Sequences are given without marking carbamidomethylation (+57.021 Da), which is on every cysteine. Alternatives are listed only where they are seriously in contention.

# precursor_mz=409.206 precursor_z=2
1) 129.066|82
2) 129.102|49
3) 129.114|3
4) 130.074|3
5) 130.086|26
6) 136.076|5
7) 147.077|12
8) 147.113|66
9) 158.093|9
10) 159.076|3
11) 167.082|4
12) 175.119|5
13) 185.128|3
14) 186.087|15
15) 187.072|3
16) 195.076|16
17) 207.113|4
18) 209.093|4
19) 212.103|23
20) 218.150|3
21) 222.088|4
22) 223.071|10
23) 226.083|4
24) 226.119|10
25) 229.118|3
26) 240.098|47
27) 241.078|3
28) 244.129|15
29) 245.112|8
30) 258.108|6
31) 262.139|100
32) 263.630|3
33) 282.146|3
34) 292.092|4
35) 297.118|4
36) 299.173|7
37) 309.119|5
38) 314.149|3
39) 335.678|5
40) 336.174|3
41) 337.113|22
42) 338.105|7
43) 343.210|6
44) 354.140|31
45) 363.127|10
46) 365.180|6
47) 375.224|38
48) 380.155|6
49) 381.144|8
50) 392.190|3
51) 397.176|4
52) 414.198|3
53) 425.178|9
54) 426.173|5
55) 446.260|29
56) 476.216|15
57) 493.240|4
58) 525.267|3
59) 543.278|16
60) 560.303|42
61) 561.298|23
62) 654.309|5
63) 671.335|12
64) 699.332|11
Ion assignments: 129.102 [y1-H2O]; 130.086 [y1-NH3]; 147.113 [y1]; 158.093 [int. NA-CO]; 185.128 [int. AL]; 186.087 [int. NA]; 229.118 [int. LD]; 240.098 [b2-H2O]; 244.129 [y2-H2O]; 245.112 [y2-NH3]; 258.108 [b2]; 262.139 [y2]; 299.173 [int. NAL]; 335.678 [y6-H2O^2]; 336.174 [y6-NH3^2]; 354.140 [b3-H2O]; 375.224 [y3]; 414.198 [int. NALD]; 425.178 [b4-H2O]; 446.260 [y4]; 543.278 [y5-NH3]; 560.303 [y5]; 671.335 [y6-NH3]
Suggested sequence: EQNALDK
P(correct): 0.99
Modifications: none
Molecular formula: C33H56N10O14
Explained intensity: 60%
Protein: Oxaloacetate decarboxylase alpha subunit (lpg0466, Q5ZYA6)
Location: 316-322
Organism: Legionella pneumophila
Neutral mass: 816.397 Da
Residues the ladder does not order: E1-Q2

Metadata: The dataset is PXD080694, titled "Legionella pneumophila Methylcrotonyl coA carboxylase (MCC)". Organisms in this study: Legionella pneumophila subsp. pneumophila and Legionella pneumophila subsp. pneumophila str. Philadelphia 1. Sample details: strain: Philadelphia 1 (ATCC 33152); extract: StrepXT affinity purification, SDS-PAGE gel band. The peptides result from digestion with trypsin. The mass spectrometer used for acquisition was Orbitrap Exploris 240.